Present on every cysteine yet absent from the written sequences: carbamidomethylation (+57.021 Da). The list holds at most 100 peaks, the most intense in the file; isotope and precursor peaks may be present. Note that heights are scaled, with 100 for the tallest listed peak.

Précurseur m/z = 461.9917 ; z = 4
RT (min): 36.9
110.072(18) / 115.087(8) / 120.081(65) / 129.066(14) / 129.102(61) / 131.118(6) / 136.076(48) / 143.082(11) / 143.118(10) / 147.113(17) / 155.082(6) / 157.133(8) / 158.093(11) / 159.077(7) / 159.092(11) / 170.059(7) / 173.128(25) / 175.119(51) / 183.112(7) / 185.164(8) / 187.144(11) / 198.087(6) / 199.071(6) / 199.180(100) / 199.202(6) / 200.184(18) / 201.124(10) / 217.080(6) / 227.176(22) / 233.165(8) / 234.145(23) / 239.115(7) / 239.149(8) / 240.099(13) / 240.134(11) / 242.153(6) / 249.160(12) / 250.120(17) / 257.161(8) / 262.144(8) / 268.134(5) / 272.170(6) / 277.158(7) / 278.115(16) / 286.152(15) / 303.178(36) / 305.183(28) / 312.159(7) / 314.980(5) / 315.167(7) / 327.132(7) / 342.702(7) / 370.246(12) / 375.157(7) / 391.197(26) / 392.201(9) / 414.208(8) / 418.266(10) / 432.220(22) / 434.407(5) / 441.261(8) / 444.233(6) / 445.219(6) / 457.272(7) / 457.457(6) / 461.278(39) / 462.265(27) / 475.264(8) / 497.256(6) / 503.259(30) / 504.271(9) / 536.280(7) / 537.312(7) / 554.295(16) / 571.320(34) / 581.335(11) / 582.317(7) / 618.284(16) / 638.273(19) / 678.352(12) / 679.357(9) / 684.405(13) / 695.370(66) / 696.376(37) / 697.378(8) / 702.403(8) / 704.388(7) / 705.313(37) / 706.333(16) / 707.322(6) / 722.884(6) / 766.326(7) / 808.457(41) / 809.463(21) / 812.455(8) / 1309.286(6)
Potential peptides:
1) KQISNLQQSISDAEQR, firm, 99%
Mods: none
Elemental formula: C75H129N25O29
Precursor mass error: -0.6 ppm
Intensity explained: 28%
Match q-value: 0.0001
From protein: Keratin, type II cytoskeletal 1 (KRT1, P04264)
Protein positions: 417-432
Order taken from the database: K1-Q2, Q8-I10
Peak labels:
120.081,b(2)-H2O++
175.119,y(1)
705.313,y(6)
303.178,y(2)
571.320,b(5)
503.259,y(4)
432.220,y(3)
554.295,b(5)-NH3
618.284,y(5)
286.152,y(2)-NH3
684.405,b(6)
370.246,b(3)
240.134,b(2)-NH3
158.093,y(1)-NH3
812.455,b(7)
414.208,y(3)-H2O
257.161,b(2)
239.149,b(2)-H2O
457.272,b(4)
342.702,b(6)++
315.167,ISN internal
277.158,b(5)-H2O++

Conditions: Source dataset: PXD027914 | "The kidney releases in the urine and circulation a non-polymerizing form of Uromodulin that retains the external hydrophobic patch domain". The biological material was derived from Homo sapiens. Conditions of this sample: material: urine; method: Orbitrap Exploris 480, FAIMS 3 compensation voltages, 180 min gradient. Proteins were proteolysed with trypsin. The data were collected using HCD fragmentation.